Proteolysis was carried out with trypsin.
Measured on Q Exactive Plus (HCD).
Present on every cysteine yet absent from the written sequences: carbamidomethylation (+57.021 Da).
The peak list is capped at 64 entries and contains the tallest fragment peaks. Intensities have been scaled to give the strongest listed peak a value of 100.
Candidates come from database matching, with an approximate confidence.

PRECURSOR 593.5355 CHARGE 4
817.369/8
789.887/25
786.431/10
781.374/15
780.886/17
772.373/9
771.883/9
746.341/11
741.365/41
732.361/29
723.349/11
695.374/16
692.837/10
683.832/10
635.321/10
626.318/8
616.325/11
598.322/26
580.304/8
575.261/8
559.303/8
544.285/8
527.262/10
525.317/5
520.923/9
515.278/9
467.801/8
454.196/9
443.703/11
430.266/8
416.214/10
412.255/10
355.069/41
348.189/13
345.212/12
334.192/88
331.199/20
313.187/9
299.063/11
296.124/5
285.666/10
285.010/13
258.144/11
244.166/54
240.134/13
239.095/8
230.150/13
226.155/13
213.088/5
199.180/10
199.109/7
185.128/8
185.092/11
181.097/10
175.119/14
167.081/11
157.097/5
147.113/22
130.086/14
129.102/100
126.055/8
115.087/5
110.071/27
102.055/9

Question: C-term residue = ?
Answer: Lysine, symbol K.

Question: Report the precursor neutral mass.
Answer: It comes to 2370.113 Da, via (m/z − 1.00728) × 4.

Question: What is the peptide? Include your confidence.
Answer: TKADVT(+79.97)PPPDGSTTHNLEVSPK
Certainty: 85%
Could also be: TKADVTPPPDGS(+79.97)TTHNLEVSPK (prob. 5%)
Same sequence; the site is what is uncertain.

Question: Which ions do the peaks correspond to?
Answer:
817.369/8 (unassigned)
789.887/25 (y15 2+)
786.431/10 (y7)
781.374/15 (y15-NH3 2+)
780.886/17 (y15-H2O 2+)
772.373/9 (unassigned)
771.883/9 (unassigned)
746.341/11 (unassigned)
741.365/41 (y14 2+)
732.361/29 (y14-H2O 2+)
723.349/11 (unassigned)
695.374/16 (b7-H3PO4)
692.837/10 (y13 2+)
683.832/10 (y13-H2O 2+)
635.321/10 (y12 2+)
626.318/8 (y12-H2O 2+)
616.325/11 (unassigned)
598.322/26 (b6-H3PO4)
580.304/8 (unassigned)
575.261/8 (unassigned)
559.303/8 (y5)
544.285/8 (unassigned)
527.262/10 (unassigned)
525.317/5 (unassigned)
520.923/9 (unassigned)
515.278/9 (b5)
467.801/8 (unassigned)
454.196/9 (int. PPDGS)
443.703/11 (unassigned)
430.266/8 (y4)
416.214/10 (b4)
412.255/10 (y4-H2O)
355.069/41 (unassigned)
348.189/13 (b7-H3PO4 2+)
345.212/12 (unassigned)
334.192/88 (unassigned)
331.199/20 (y3)
313.187/9 (y3-H2O)
299.063/11 (unassigned)
296.124/5 (unassigned)
285.666/10 (unassigned)
285.010/13 (unassigned)
258.144/11 (b5 2+)
244.166/54 (y2)
240.134/13 (unassigned)
239.095/8 (unassigned)
230.150/13 (b2)
226.155/13 (y2-H2O)
213.088/5 (int. PD)
199.180/10 (unassigned)
199.109/7 (unassigned)
185.128/8 (unassigned)
185.092/11 (int. SP)
181.097/10 (unassigned)
175.119/14 (unassigned)
167.081/11 (int. SP-H2O)
157.097/5 (y3-H2O 2+)
147.113/22 (y1)
130.086/14 (y1-NH3)
129.102/100 (y1-H2O)
126.055/8 (unassigned)
115.087/5 (unassigned)
110.071/27 (immonium H)
102.055/9 (immonium E)

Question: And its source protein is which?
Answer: Zinc finger protein 217 (ZNF217, O75362), residues 643 to 664.

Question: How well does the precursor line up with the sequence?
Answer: A theoretical m/z of 593.5349 puts the error at +1.0 ppm.

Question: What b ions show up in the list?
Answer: b2, b4 and b5.

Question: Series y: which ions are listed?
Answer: y1, y2, y3, y4, y5, y7, y12, y13, y14 and y15.